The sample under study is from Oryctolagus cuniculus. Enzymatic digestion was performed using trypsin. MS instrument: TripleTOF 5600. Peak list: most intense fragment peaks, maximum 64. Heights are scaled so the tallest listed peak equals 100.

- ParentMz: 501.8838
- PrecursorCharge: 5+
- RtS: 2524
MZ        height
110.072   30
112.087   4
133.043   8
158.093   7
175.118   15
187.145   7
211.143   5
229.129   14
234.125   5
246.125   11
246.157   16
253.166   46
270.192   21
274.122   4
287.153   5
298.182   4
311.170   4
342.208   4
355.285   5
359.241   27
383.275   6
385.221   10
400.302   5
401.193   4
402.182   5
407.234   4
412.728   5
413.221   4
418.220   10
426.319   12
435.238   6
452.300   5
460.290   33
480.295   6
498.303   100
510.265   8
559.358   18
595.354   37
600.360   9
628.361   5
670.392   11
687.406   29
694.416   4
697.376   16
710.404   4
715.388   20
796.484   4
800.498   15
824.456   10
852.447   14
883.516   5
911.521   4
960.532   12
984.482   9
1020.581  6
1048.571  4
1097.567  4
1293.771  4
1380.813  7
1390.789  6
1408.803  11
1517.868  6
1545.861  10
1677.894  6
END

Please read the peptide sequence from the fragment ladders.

At charge 5+, a precursor m/z of 501.8838 gives a neutral mass of 2504.383 Da.

y-ion ladder, read starting at the C-terminus, from H2O plus a proton (19.018):
y1 175.118: +156.100 = R
y2 246.157: +71.039 = A
y3 359.241: +113.084 = L/I
y4 460.290: +101.049 = T
y5 559.358: +99.068 = V
y6 687.406: +128.048 = Q
y7 800.498: +113.092 = L/I
y8 960.532: +160.034 = C(+57.02)
End of the y ladder to MH+: 1544.86 = an unassigned stretch

b ladder from the N-terminus, baseline proton = 1.007:
b2 270.192: +269.185 = maybe L/I + R; order not shown
b3 383.275: +113.083 = L/I
b4 498.303: +115.028 = D
b5 595.354: +97.051 = P
b6 694.416: +99.062 = V
b(n) 1408.803: +714.387 = an unassigned stretch
b(n) 1545.861: +137.058 = H

So far the sequence reads [269.185 Da]LDPV[714.387 Da]HC[Carbamidomethyl]LQVTLAR, with masses in place of the unread parts. Each L may be isoleucine.

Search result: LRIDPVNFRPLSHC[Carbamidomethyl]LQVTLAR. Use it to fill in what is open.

LR weighs 269.185, for the gap of 269.185.
NFRPLS weighs 714.381, for the gap of 714.387.
The peptide's calculated mass is 2504.380 Da.

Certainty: 0.99
Assignments: 110.072 -> immonium H; 112.087 -> immonium R-NH3; 133.043 -> immonium C(cam); 158.093 -> y1-NH3; 175.118 -> y1; 211.143 -> int. PL; 229.129 -> y2-NH3; 246.125 -> int. C[Carbamidomethyl]L-CO; 246.157 -> y2; 253.166 -> b2-NH3; 270.192 -> b2; 274.122 -> int. C[Carbamidomethyl]L; 298.182 -> b5++; 311.170 -> int. PVN; 342.208 -> y3-NH3; 355.285 -> a3; 359.241 -> y3; 383.275 -> b3; 385.221 -> int. RID; 402.182 -> int. C[Carbamidomethyl]LQ; 418.220 -> int. NFR; 435.238 -> int. PLSH; 460.290 -> y4; 480.295 -> b4-H2O; 498.303 -> b4; 559.358 -> y5; 595.354 -> b5; 670.392 -> y6-NH3; 687.406 -> y6; 694.416 -> b6; 800.498 -> y7; 960.532 -> y8; 1380.813 -> a12; 1390.789 -> b12-H2O; 1408.803 -> b12; 1517.868 -> a13; 1545.861 -> b13